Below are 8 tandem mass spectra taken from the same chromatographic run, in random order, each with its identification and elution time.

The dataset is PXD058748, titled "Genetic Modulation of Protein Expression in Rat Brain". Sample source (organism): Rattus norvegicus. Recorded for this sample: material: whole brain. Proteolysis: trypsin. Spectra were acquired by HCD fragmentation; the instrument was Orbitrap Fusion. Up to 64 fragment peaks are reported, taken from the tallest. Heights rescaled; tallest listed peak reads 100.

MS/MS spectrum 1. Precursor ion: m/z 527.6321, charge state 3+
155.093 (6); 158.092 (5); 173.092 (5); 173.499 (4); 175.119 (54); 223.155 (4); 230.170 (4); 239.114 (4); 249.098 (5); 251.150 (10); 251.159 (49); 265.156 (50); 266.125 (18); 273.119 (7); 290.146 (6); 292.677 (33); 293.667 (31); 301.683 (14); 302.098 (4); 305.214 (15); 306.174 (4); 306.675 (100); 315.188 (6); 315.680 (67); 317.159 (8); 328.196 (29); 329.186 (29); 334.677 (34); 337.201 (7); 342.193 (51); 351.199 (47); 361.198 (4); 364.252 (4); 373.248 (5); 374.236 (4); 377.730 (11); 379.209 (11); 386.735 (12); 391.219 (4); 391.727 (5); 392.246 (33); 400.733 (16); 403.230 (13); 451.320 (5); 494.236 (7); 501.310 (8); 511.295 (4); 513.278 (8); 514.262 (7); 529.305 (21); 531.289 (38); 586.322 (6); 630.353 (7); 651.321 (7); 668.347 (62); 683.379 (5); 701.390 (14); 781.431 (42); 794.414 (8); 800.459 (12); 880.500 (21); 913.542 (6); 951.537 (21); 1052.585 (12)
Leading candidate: [+304.2071]-SHTAVIHQLDR
Confidence: almost certain, 99%
Close rivals: none close
Identified fragments: b3-H2O++ at 306.68; b3++ at 315.68; y5 at 668.35; y1 at 175.12; b4-H2O++ at 342.19; b2++ at 265.16; b4++ at 351.20; y6 at 781.43; y4 at 531.29; y5++ at 334.68; b1 at 392.25; y7 at 880.50; b2 at 529.31; y8 at 951.54; int HQ at 266.13; b5++ at 400.73; intact tag at 305.21; b4 at 701.39; y3 at 403.23; b5 at 800.46; y9 at 1052.59; int IHQ at 379.21; int IH at 251.15; a2 at 501.31; y4-H2O at 513.28; b3 at 630.35; y2-NH3 at 273.12; int HQLD at 494.24; y4-NH3 at 514.26; y5-NH3 at 651.32; y2 at 290.15; y10-H2O++ at 586.32; b6 at 913.54; y1-NH3 at 158.09; b4-H2O at 683.38; b5-H2O++ at 391.73; int TA at 173.09; a1 at 364.25; y6++ at 391.22; b2-H2O at 511.30; int HT at 239.11; int IH-CO at 223.16
tR = 16.6 min

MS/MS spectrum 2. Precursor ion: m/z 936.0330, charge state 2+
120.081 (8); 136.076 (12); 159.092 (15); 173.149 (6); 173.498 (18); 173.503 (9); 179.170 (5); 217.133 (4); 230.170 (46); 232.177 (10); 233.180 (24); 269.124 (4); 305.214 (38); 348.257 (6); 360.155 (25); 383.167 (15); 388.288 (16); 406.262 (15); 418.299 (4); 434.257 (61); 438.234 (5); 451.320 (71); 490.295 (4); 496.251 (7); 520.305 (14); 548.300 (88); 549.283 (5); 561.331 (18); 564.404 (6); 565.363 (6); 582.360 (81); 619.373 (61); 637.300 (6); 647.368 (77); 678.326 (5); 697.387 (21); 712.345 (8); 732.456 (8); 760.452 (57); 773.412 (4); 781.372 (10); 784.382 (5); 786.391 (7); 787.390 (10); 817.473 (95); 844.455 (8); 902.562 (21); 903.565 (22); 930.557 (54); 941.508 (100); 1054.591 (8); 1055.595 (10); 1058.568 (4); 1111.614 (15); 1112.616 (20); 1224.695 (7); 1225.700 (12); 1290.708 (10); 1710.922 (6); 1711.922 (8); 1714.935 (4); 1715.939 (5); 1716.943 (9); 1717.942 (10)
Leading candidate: [+304.2071]-ENVLGLPFDMK[+304.2071]
Confidence: almost certain, 99%
Close rivals: none close
Identified fragments: y5 at 941.51; b5 at 817.47; b2 at 548.30; y2 at 582.36; b3 at 647.37; y1 at 451.32; b1 at 434.26; a3 at 619.37; b4 at 760.45; b6 at 930.56; intact tag at 305.21; int PFD at 360.16; a6 isotope at 903.57; y3 at 697.39; a6 at 902.56; y7 isotope at 1112.62; y7 at 1111.61; a1 at 406.26; a2 at 520.31; y6 isotope at 1055.60; a4 at 732.46; imm F at 120.08; y6 at 1054.59; y4 at 844.46; y8 at 1224.70
tR = 92.0 min

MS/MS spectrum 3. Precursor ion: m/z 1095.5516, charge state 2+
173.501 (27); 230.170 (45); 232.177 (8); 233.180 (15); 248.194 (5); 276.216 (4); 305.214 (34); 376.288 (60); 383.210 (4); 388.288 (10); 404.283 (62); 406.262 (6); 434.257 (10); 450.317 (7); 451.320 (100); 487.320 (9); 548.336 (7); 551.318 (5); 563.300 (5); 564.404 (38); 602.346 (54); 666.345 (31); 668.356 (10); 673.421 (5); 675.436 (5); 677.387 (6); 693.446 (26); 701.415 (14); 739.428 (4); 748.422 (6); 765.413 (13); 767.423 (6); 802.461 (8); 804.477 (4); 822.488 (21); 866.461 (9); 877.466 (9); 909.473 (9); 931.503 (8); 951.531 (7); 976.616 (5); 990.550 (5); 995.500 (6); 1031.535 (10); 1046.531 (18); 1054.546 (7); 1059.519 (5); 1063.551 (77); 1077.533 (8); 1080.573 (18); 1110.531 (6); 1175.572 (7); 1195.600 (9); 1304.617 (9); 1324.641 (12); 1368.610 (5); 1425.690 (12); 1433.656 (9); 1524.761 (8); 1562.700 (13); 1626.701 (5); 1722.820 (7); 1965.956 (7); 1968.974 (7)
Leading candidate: [+304.2071]-VM[+15.9949]DVTEDEEEEIK[+304.2071]
Confidence: almost certain, 99%
Close rivals: none close
Identified fragments: y1 at 451.32; y6-NH3 at 1063.55; b1 at 404.28; a1 at 376.29; b3-CH4SO at 602.35; y2 at 564.40; intact tag at 305.21; b3 at 666.35; y3 at 693.45; y4 at 822.49; y6 at 1080.57; b7-CH4SO at 1046.53; b4-CH4SO at 701.42; b4 at 765.41; b11-CH4SO at 1562.70; y9 at 1425.69; y8 at 1324.64; b9-CH4SO at 1304.62; b5 at 866.46; b2-CH4SO at 487.32; b10-CH4SO at 1433.66; y7 at 1195.60; b5-CH4SO at 802.46; y10 at 1524.76; b6-CH4SO at 931.50; y12-CH4SO at 1722.82; y5 at 951.53; b8-CH4SO at 1175.57; b7 at 1110.53; b6 at 995.50; b2 at 551.32; b11 at 1626.70; y3-H2O at 675.44; b9 at 1368.61; y4-H2O at 804.48
tR = 46.5 min

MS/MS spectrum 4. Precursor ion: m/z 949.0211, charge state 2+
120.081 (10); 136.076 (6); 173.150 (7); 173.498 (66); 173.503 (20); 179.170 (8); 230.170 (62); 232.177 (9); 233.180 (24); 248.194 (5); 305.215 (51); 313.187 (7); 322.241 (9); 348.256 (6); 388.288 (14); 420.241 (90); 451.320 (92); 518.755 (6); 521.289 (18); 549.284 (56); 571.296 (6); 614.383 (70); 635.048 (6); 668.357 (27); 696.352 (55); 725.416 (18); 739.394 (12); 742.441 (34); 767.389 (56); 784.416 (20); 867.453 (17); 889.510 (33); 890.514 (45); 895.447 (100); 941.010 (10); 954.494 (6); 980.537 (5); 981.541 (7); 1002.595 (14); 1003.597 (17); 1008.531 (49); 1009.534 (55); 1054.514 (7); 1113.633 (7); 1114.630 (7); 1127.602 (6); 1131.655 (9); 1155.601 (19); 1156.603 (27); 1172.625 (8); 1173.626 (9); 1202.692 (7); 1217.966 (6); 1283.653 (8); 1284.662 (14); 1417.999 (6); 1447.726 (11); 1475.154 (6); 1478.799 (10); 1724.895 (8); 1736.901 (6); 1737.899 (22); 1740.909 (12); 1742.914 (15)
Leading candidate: [+304.2071]-DEFAQLFQYK[+304.2071]
Confidence: almost certain, 99%
Close rivals: none close
Identified fragments: b5 at 895.45; y1 at 451.32; b1 at 420.24; y2 at 614.38; b4 at 767.39; b2 at 549.28; b6 isotope at 1009.53; b3 at 696.35; intact tag at 305.22; b6 at 1008.53; y3 at 742.44; y4 at 889.51; a3 at 668.36; b7 at 1155.60; a2 at 521.29; y3-NH3 at 725.42; y5 isotope at 1003.60; a5 at 867.45; y5 at 1002.60; a4 at 739.39; imm F at 120.08; b8 at 1283.65; y6-NH3 isotope at 1114.63; int AQL at 313.19; y6-NH3 at 1113.63; imm Y at 136.08; a7 at 1127.60; a6 at 980.54
tR = 89.8 min

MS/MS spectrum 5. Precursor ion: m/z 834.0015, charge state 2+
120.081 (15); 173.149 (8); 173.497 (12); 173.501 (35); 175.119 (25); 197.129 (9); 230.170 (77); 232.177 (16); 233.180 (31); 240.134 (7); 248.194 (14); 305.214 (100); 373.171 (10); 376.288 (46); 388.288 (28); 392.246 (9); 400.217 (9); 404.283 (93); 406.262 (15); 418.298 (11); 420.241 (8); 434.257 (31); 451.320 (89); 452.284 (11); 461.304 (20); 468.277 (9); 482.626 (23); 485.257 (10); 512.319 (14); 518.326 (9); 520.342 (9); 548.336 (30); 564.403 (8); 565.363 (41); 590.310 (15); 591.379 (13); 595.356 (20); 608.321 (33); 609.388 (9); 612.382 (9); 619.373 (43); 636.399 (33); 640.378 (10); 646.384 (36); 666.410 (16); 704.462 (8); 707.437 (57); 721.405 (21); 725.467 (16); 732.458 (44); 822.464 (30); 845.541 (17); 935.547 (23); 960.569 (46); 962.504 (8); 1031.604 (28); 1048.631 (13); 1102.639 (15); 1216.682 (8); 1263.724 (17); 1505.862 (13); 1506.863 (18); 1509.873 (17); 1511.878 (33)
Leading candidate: [+304.2071]-VGSALLDAANK[+304.2071]
Confidence: almost certain, 99%
Close rivals: none close
Identified fragments: intact tag at 305.21; b1 at 404.28; y1 at 451.32; y4 at 707.44; b7 at 960.57; a1 at 376.29; b5 at 732.46; b4 at 619.37; y2 at 565.36; y3 at 636.40; b3 at 548.34; y5 at 822.46; b8 at 1031.60; y6 at 935.55; b2 at 461.30; b6 at 845.54; y10 at 1263.72; b9 at 1102.64; a4 at 591.38; y7 at 1048.63; a3 at 520.34; y6++ at 468.28; a5 at 704.46; b10 at 1216.68
tR = 63.5 min

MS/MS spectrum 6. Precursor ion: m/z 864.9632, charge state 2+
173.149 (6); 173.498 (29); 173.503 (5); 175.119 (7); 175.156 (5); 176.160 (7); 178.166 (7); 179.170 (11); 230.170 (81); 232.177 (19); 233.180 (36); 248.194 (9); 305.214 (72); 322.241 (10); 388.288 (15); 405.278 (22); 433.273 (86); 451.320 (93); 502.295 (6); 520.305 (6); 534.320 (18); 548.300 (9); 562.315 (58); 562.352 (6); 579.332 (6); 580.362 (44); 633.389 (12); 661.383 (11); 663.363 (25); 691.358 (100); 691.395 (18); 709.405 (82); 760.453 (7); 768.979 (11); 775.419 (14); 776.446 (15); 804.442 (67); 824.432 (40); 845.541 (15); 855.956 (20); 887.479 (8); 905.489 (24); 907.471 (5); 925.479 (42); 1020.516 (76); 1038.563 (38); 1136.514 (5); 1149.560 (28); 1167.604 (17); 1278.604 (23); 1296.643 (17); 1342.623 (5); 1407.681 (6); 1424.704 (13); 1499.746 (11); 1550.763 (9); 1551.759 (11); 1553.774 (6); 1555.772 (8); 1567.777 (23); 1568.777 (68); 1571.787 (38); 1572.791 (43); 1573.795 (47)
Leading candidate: [+304.2071]-QEELTDEEK[+304.2071]
Confidence: almost certain, 99%
Close rivals: none close
Identified fragments: b3 at 691.36; y1 at 451.32; b1 at 433.27; y3 at 709.41; b6 at 1020.52; intact tag at 305.21; b4 at 804.44; b2 at 562.32; y2 at 580.36; y5 at 925.48; y4 at 824.43; y6 at 1038.56; b7 at 1149.56; a3 at 663.36; b5 at 905.49; b8 at 1278.60; a1 at 405.28; precursor-H2O++ at 855.96; y3-H2O at 691.40; a2 at 534.32; y7 at 1167.60; y8 at 1296.64; a4 at 776.45; b5-H2O at 887.48; y2-H2O at 562.35; y5-H2O at 907.47
tR = 25.5 min

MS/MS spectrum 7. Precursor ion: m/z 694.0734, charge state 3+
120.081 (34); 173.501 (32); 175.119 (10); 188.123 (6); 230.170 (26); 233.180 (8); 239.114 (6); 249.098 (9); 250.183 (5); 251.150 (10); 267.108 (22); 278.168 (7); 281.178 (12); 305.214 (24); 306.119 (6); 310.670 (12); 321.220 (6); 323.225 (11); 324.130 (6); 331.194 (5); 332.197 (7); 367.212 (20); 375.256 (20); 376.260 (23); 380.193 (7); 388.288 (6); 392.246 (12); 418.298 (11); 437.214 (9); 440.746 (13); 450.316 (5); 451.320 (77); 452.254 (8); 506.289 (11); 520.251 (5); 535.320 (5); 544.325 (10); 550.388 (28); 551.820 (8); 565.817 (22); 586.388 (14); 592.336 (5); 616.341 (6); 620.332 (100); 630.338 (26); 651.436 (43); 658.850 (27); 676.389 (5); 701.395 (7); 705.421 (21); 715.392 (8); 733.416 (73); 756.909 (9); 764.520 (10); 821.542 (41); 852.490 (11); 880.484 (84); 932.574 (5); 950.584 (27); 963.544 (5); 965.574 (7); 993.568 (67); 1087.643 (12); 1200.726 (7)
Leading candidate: [+304.2071]-SNNIFLHEGLTVK[+304.2071]
Confidence: almost certain, 99%
Close rivals: none close
Identified fragments: b3 at 620.33; b5 at 880.48; y1 at 451.32; b4 at 733.42; b6 at 993.57; y3 at 651.44; y5 at 821.54; imm F at 120.08; y2 at 550.39; b9++ at 658.85; y6 at 950.58; b8++ at 630.34; intact tag at 305.21; b7++ at 565.82; int HE at 267.11; a4 at 705.42; y7 at 1087.64; b1 at 392.25; b2 at 506.29; a5 at 852.49; y7++ at 544.33; y4 at 764.52; int LH at 251.15; int HE-H2O at 249.10; b11-H2O++ at 756.91; int LHEG at 437.21; b10++ at 715.39; y8 at 1200.73; a6 at 965.57; int LHE at 380.19; int HEG at 324.13; int HEG-H2O at 306.12; int HE-CO at 239.11; a3 at 592.34; y6-H2O at 932.57; y7-H2O++ at 535.32
tR = 61.5 min

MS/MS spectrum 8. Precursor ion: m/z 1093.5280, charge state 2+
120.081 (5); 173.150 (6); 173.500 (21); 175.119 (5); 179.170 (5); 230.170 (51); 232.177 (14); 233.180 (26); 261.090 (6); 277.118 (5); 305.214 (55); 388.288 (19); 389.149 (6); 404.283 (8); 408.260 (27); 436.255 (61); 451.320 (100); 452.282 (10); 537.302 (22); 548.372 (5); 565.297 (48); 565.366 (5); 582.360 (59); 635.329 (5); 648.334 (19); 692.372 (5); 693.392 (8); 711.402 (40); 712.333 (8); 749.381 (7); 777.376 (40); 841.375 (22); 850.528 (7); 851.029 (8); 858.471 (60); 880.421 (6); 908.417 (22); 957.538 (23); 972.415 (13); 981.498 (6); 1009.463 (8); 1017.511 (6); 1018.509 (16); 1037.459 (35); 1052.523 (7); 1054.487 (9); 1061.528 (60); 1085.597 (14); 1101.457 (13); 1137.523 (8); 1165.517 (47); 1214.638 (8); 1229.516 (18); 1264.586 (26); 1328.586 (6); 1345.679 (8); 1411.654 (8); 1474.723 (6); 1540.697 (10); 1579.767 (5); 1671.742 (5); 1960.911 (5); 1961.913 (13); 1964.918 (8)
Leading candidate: [+304.2071]-MEM[+15.9949]EMEQVFEMK[+304.2071]
Confidence: almost certain, 99%
Close rivals: none close
Identified fragments: y1 at 451.32; b1 at 436.26; y4 at 858.47; precursor-CH4SO++ at 1061.53; y2 at 582.36; intact tag at 305.21; b2 at 565.30; b7-CH4SO at 1165.52; b4-CH4SO at 777.38; y3 at 711.40; b6-CH4SO at 1037.46; a1 at 408.26; b8-CH4SO at 1264.59; y5 at 957.54; b4 at 841.38; b5-CH4SO at 908.42; a2 at 537.30; b3-CH4SO at 648.33; b7 at 1229.52; y6 at 1085.60; b5 at 972.42; b6 at 1101.46; b10-CH4SO at 1540.70; b9-CH4SO at 1411.65; y7 at 1214.64; b3 at 712.33; y8 at 1345.68; y3-H2O at 693.39; b8 at 1328.59; y9 at 1474.72; int EM at 261.09; int MEQ at 389.15; imm F at 120.08; b11-CH4SO at 1671.74; int FE at 277.12
tR = 91.3 min